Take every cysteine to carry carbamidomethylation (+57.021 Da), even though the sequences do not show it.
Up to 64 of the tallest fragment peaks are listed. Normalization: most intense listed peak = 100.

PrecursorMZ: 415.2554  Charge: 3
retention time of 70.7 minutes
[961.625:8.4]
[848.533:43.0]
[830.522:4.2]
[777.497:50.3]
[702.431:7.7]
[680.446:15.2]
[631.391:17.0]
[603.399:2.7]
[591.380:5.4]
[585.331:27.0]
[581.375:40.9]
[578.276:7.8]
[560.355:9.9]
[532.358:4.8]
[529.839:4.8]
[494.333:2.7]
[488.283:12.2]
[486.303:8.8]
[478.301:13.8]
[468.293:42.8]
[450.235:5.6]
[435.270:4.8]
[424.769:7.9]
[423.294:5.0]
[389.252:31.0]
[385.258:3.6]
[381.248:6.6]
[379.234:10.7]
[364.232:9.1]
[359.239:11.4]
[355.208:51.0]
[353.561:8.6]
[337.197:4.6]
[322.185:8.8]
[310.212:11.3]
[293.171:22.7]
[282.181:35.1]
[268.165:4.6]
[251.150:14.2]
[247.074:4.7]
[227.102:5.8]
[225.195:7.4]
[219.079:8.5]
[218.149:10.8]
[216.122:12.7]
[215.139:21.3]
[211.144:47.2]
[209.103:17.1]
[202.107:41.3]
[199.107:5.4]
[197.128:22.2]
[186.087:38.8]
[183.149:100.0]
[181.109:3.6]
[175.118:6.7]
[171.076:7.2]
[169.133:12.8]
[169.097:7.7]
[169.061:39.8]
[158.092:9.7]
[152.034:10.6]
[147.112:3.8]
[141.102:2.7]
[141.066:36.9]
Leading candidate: ANPIAPVIIHAK
Est. probability: 99%
Modified residues: none
Molecular formula: C58H98N16O14
Precursor mass error: -0.4 ppm
Share of listed intensity explained: 52%
Source protein: Transketolase-like pyrimidine-binding domain-containing protein (Bd3475, Q6MHR5)
Protein's organism: Bdellovibrio bacteriovorus
Measured neutral mass: 1242.744 Da
Assignments:
m/z 147.112: y1
m/z 218.149: y2
m/z 355.208: y3
m/z 468.293: y4
m/z 581.375: y5
m/z 680.446: y6
m/z 777.497: y7
m/z 389.252: y7^2+
m/z 848.533: y8
m/z 424.769: y8^2+
m/z 961.625: y9
m/z 529.839: y10^2+
m/z 353.561: y10^3+
m/z 186.087: b2
m/z 337.197: y3-H2O
m/z 169.061: b2-NH3
m/z 450.235: b5-NH3
m/z 158.092: a2
m/z 268.165: int APV
m/z 282.181: int PIA
m/z 310.212: int PVI
m/z 322.185: int IHA
m/z 364.232: int IIH
m/z 379.234: int PIAP
m/z 381.248: int IAPV
m/z 423.294: int PVII
m/z 435.270: int IIHA
m/z 478.301: int PIAPV
m/z 560.355: int PVIIH
m/z 631.391: int PVIIHA

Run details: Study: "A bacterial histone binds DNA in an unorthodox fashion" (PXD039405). The sample: organism: Bdellovibrio bacteriovorus; material: cells; extract: whole cell extract; method: Q Exactive, HCD, 120 min gradient. The proteins were cleaved with trypsin. Precursors were fragmented using HCD.